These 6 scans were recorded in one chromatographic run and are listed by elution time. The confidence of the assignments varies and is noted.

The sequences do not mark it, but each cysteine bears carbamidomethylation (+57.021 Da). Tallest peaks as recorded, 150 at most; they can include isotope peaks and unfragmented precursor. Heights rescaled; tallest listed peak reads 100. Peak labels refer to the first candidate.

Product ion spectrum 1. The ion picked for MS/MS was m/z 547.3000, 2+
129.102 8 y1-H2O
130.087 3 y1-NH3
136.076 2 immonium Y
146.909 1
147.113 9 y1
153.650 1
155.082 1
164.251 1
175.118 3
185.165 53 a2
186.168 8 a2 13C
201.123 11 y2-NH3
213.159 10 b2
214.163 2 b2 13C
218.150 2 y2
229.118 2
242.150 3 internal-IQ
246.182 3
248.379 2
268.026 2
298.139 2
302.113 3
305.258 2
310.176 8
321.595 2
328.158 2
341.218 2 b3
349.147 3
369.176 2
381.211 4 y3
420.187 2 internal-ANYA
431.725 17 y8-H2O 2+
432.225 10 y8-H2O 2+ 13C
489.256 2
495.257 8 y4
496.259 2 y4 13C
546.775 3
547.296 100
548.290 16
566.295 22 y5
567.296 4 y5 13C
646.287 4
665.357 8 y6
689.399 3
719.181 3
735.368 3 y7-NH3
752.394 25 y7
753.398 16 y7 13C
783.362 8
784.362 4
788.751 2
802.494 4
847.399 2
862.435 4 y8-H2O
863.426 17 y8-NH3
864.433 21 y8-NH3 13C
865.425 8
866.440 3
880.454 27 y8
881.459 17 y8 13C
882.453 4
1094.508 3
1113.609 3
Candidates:
* VIQSVANYAK selected as M+1 [fairly high]
Modifications: none; Protein's organism: Homo sapiens; Observed mass: 1092.585 Da (M+1 peak)

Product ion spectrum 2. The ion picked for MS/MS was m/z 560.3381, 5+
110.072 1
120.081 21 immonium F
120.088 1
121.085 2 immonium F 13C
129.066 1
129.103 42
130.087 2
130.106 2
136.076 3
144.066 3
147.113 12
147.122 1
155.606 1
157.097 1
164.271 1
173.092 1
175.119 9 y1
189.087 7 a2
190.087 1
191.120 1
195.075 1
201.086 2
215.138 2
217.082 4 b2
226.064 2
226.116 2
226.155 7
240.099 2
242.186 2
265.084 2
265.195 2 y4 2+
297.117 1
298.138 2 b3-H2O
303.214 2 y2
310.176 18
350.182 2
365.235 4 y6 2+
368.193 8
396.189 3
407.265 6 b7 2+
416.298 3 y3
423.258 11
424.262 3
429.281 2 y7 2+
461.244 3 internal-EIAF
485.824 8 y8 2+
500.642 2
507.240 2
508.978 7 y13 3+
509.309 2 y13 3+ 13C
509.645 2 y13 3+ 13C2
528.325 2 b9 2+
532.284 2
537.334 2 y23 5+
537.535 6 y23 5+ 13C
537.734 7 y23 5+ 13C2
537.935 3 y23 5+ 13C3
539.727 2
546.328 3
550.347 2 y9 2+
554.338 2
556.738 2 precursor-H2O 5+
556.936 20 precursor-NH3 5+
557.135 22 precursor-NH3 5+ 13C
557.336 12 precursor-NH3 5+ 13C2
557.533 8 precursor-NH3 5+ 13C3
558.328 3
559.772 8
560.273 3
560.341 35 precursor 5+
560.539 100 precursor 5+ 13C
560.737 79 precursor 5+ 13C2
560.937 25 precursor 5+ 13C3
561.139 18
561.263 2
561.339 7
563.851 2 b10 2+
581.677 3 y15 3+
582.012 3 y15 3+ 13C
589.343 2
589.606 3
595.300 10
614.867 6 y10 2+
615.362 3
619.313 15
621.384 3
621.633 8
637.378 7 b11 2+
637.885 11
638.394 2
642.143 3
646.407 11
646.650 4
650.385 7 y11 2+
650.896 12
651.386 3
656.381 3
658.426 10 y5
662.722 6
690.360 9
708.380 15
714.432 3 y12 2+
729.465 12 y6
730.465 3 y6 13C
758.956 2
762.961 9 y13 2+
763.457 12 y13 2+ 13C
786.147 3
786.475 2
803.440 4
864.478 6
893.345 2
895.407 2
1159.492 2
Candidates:
* DTVKKLKEIAFPKAEELKAELLKR [high]
Modifications: none; Protein's organism: Homo sapiens; Observed mass: 2796.654 Da

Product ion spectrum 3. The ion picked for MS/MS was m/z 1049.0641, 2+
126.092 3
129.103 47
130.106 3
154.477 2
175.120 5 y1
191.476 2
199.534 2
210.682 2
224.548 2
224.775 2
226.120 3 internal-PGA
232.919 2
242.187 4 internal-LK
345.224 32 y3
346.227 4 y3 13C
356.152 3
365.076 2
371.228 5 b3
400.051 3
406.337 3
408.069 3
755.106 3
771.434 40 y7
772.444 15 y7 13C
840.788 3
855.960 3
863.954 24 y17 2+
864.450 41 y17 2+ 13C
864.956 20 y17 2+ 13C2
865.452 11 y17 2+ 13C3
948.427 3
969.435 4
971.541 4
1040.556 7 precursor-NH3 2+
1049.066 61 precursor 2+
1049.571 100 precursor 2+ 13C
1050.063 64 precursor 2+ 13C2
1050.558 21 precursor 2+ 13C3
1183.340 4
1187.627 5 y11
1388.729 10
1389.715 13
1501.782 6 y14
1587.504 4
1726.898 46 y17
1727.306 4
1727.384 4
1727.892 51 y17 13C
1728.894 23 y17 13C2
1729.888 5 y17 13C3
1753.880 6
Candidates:
* [Acetyl]-SLKPGALSNSESIPTIDGLR [fairly high]
Modifications: acetylation on the N-terminus; Protein's organism: Homo sapiens; Observed mass: 2096.114 Da

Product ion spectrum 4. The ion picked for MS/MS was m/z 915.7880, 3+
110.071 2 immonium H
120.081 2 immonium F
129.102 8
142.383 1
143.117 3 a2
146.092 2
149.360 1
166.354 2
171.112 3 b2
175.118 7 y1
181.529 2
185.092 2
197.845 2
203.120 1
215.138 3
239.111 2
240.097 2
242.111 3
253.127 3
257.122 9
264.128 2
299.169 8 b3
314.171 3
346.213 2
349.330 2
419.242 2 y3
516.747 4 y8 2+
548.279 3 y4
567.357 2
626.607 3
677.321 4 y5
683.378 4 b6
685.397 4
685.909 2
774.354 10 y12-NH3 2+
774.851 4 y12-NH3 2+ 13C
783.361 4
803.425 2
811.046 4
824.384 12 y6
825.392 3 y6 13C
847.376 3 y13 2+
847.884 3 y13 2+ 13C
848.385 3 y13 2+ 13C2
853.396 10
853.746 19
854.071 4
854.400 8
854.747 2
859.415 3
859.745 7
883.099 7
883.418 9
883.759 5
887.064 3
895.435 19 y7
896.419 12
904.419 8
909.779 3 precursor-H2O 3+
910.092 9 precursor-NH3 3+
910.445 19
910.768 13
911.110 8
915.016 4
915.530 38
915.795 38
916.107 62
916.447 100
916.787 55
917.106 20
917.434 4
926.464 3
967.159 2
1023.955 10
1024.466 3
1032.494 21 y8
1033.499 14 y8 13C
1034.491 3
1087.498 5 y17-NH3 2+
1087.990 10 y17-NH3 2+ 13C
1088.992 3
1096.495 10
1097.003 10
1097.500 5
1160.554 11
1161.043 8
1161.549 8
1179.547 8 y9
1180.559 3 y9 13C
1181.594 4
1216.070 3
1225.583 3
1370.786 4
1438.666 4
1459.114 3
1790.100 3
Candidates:
* VAQQKQQQLEQEQFHAFEEMIR [high]
Modifications: none; Protein's organism: Homo sapiens; Observed mass: 2744.342 Da

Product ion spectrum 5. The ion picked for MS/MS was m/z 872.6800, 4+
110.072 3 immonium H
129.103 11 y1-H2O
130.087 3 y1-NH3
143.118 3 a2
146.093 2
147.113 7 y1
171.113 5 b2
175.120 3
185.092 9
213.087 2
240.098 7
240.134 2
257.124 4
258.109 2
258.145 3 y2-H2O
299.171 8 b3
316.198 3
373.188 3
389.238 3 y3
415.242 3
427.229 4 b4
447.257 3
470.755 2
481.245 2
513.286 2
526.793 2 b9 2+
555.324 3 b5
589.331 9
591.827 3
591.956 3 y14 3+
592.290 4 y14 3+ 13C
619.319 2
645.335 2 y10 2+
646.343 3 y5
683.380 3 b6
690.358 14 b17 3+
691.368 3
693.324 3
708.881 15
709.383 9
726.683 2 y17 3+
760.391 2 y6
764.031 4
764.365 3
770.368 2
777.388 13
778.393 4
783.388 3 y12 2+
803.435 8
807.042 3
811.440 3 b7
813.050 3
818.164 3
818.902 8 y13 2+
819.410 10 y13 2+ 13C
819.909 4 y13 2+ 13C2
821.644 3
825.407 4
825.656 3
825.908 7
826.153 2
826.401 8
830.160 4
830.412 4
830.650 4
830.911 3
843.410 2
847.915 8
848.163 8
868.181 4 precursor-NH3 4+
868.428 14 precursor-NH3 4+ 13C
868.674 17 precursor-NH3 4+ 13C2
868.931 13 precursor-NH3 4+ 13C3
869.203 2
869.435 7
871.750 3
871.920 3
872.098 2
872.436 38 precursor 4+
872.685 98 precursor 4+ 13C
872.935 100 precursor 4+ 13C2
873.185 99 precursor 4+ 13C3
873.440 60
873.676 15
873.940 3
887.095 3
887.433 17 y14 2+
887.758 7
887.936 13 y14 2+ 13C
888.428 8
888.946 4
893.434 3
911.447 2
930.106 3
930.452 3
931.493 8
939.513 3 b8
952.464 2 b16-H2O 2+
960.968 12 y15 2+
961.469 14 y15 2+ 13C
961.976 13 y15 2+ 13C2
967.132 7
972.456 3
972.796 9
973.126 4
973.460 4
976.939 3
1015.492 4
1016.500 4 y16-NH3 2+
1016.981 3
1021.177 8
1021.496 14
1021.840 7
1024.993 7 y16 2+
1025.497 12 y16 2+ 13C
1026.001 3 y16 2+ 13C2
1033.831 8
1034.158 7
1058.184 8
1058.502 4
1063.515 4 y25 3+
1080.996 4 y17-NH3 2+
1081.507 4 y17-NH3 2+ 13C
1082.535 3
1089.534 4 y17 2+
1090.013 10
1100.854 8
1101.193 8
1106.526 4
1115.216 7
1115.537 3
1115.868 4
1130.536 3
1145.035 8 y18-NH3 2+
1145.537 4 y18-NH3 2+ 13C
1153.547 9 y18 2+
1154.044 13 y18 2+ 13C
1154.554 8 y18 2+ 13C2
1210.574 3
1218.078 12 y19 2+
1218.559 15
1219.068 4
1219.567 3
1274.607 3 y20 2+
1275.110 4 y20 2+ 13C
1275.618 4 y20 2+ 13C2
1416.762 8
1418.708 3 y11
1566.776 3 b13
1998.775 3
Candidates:
* VAQQKQQQLEQEQFHAFEEMIRNQELEK selected as M+1 [medium]
Observed mass: 3486.691 Da (M+1 peak)

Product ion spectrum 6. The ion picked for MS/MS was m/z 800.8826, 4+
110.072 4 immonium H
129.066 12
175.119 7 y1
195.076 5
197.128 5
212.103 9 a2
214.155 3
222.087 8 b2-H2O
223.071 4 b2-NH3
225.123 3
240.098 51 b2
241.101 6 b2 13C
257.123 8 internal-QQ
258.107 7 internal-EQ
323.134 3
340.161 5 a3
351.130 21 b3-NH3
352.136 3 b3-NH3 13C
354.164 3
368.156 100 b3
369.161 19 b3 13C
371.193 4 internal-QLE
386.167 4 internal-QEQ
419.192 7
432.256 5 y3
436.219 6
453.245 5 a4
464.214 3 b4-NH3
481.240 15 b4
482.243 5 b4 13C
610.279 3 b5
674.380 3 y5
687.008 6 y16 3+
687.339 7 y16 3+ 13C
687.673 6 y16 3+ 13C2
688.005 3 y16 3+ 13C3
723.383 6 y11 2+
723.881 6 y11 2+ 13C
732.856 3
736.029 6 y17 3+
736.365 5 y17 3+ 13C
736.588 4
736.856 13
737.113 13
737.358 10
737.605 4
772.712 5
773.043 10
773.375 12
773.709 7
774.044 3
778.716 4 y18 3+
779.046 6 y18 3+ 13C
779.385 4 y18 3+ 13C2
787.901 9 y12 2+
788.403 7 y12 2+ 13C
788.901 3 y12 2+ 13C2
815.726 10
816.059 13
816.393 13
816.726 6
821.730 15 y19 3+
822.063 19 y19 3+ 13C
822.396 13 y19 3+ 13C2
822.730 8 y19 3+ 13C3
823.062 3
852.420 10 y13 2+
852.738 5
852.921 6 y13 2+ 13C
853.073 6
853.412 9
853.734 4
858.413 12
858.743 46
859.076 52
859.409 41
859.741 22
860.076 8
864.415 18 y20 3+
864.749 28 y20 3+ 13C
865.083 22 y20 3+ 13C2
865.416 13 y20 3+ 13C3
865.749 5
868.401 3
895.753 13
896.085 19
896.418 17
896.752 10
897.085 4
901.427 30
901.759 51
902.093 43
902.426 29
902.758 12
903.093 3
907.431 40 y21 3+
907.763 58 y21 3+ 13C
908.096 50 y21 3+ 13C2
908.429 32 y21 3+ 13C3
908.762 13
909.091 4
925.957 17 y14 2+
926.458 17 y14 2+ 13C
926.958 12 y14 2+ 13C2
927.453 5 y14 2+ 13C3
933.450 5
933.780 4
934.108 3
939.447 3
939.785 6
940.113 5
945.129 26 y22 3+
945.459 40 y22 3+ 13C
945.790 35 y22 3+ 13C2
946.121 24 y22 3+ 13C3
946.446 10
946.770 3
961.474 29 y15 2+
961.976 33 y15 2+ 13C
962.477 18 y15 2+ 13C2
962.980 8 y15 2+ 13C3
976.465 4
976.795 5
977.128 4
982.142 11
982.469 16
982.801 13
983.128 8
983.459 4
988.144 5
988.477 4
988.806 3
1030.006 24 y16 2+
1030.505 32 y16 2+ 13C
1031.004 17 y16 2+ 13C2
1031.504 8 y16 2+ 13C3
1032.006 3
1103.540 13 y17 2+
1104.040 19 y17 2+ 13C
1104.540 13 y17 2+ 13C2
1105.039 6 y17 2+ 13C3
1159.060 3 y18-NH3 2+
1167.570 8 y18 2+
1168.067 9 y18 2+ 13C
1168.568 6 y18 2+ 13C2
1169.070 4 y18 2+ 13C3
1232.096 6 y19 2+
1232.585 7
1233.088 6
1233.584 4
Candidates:
* [Gln->pyro-Glu]-QQQLEQEQFHAFEEMIRNQELEKER [high]
Modifications: cyclisation to pyroglutamate on the N-terminus; Protein's organism: Homo sapiens; Observed mass: 3199.501 Da

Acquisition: The sample was sourced from Homo sapiens. The protease here was trypsin. Acquired with HCD fragmentation.